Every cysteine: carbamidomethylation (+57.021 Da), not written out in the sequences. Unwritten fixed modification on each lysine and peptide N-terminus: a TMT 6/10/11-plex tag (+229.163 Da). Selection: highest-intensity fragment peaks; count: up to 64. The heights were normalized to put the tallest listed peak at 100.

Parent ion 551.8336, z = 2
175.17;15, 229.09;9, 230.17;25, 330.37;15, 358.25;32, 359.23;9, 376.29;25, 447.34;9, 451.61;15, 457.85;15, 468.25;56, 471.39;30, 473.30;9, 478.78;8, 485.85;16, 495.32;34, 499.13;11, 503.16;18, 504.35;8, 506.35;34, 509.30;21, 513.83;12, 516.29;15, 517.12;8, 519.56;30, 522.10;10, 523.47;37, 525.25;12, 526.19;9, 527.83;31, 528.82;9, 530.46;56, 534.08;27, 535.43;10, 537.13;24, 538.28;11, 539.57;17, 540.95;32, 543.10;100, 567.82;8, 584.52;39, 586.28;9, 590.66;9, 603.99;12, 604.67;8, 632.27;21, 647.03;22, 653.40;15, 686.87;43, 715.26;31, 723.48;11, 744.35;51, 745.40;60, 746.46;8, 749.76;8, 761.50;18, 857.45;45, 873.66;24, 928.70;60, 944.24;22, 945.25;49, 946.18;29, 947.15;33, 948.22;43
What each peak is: 175.17 -> y1, 229.09 -> y2-NH3, 330.37 -> a1, 358.25 -> b1, 471.39 -> b2, 543.10 -> parent-H2O++, 584.52 -> b3, 632.27 -> y5, 744.35 -> b4, 745.40 -> y6, 746.46 -> y6 isotope, 857.45 -> b5, 928.70 -> b6
Sequences that fit:
#1 QLLCIAR	0.85
#2 QLLCLAR	0.10
Modified residues: only the fixed ones; Formula: C45[13C]4H88N13[15N]O12S; Monoisotopic mass: 1101.6531 Da; Mass error: -0.4 ppm; Backbone bonds with an ion: 6 of 6; Precursor neutral mass: 1101.653 Da; Order not fixed by the main ion series: none

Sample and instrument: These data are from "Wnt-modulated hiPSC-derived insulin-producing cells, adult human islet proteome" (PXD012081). The sample was prepared from Homo sapiens. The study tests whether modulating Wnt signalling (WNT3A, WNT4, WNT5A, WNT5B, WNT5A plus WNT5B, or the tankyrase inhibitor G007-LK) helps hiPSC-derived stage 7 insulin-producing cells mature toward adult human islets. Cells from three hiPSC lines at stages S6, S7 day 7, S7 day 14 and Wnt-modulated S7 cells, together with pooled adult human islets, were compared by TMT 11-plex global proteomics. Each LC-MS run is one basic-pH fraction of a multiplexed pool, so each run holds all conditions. Sample details: run type: fraction series; material: hiPSC-derived pancreatic endocrine cells and adult pancreatic islets (mixed in TMT pool); extract: basic pH reversed-phase peptide fraction. Proteolysis was carried out with trypsin. These are CID spectra acquired on Orbitrap Fusion. MS2 resolution: low (0.5 m/z tolerance).